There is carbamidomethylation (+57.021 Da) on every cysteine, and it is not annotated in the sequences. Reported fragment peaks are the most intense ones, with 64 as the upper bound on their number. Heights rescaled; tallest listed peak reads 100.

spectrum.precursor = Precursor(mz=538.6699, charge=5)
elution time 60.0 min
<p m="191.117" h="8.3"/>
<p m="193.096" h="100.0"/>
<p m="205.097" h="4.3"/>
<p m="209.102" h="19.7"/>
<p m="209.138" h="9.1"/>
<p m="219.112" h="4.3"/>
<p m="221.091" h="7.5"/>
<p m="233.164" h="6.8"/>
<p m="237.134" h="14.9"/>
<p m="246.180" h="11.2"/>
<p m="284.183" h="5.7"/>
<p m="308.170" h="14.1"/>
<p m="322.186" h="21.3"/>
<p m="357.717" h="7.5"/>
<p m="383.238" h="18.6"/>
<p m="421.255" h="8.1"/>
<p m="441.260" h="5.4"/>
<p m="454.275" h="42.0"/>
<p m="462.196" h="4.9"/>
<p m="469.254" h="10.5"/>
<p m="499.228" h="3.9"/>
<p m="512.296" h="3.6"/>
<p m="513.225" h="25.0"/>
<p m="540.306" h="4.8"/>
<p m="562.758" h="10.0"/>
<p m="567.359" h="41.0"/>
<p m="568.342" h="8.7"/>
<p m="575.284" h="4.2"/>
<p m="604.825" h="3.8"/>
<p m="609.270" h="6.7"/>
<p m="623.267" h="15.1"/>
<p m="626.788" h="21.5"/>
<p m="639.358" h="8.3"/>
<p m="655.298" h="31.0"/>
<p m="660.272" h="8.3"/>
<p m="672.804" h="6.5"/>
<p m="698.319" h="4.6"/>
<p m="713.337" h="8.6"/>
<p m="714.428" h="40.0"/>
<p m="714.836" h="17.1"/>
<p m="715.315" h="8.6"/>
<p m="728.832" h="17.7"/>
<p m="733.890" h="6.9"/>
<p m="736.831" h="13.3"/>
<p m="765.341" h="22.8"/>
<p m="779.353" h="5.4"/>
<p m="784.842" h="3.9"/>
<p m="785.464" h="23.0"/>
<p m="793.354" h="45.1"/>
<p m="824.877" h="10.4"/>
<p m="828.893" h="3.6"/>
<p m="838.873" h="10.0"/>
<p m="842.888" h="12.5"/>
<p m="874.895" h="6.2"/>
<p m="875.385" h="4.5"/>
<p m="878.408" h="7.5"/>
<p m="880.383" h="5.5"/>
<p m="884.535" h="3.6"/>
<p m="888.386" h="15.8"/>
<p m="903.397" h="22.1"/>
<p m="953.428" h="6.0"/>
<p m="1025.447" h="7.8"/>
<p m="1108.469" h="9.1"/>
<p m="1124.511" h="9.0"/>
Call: GYCDRIDVEHVQGFEVAFLAHVK (prob. 0.99)
PTMs: only the fixed ones
Calculated monoisotopic mass: 2688.3119 Da
Explained intensity: 57%
Bonds covered: 13 of 22
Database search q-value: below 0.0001
Stretches of unproven order: G1-Y2, C3-E9, G13-F14, V22-K23
Matched peaks: internal AF-CO at 191.117, a2+ at 193.096, internal GF at 205.097, internal AH at 209.102, internal HV-CO at 209.138, internal AF at 219.112, b2+ at 221.091, internal HV at 237.134, y2+ at 246.180, y5++ at 284.183, internal AHV at 308.170, internal LAH at 322.186, y6++ at 357.717, y3+ at 383.238, internal LAHV at 421.255, y4+ at 454.275, internal QGFE at 462.196, internal FLAH at 469.254, y5+ at 567.359, b10++ at 623.267, b11++ at 672.804, y6+ at 714.428, b12++ at 736.831, y7+ at 785.464, b14++ at 838.873, y8+ at 884.535, b15++ at 903.397, b9+ at 1108.469

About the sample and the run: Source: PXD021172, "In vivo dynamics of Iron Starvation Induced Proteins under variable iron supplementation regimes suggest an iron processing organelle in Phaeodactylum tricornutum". The sample was taken from Phaeodactylum tricornutum. Recorded for this sample: material: cells. The peptides result from digestion with trypsin. The instrument used was Q Exactive Plus.